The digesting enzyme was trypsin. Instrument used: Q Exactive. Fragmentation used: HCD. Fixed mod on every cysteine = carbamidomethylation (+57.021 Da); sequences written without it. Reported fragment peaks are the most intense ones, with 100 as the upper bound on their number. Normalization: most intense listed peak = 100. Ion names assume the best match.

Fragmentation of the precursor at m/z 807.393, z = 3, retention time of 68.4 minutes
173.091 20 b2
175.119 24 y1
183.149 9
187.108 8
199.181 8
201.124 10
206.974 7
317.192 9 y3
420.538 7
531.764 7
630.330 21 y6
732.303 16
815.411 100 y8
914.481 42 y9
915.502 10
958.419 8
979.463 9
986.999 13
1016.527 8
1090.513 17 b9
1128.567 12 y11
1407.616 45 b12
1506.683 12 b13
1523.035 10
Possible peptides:
1. TAEQFVREEMADVVGQQNAAAR | 0.90
PTMs: none; Elemental formula: C100H162N32O36S; Matched intensity: 70%; Precursor neutral mass: 2419.157 Da; Order not shown by the fragments: T1-A2, E3-E9, M10-A11, G15-Q16, Q17-A19